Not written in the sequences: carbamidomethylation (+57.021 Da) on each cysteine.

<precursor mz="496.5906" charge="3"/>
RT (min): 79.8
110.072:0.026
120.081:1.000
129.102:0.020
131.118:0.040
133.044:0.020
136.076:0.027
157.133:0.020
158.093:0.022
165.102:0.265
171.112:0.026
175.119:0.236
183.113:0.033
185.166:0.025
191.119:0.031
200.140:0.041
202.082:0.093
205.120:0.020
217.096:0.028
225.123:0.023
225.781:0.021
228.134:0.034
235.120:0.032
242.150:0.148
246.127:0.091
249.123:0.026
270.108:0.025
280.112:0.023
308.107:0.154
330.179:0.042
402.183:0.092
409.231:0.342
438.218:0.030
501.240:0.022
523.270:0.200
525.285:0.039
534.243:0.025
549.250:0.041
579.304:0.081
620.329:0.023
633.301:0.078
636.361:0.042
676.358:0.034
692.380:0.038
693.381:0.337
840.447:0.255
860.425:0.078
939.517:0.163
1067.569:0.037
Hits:
  FCLQVFGLNPHR: almost certain, 99%
Modified residues: only the fixed ones; Formula: C68H102N20O16S; Error: -0.2 ppm; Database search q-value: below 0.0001; From protein: Pectinesterase inhibitor domain-containing protein (A0A3Q7ENI1); Species: Solanum lycopersicum; Observed mass: 1486.750 Da
Annotation: 110.072 immonium H, 120.081 immonium F, 133.044 immonium C(cam), 158.093 y1-NH3, 171.112 GL internal, 175.119 y1, 200.140 QV-CO internal, 205.120 y3 2+, 228.134 QV internal, 235.120 PH internal, 242.150 LQ internal, 280.112 a2, 308.107 b2, 402.183 CLQ internal, 409.231 y3, 523.270 y4, 549.250 b4, 636.361 y5, 676.358 y6-NH3, 693.381 y6, 840.447 y7, 939.517 y8, 1067.569 y9

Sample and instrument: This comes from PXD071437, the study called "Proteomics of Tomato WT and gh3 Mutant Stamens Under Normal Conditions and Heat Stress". Taxonomy: Solanum lycopersicum. The peptides come from proteins digested with trypsin. Tandem mass spectra were obtained on Q Exactive.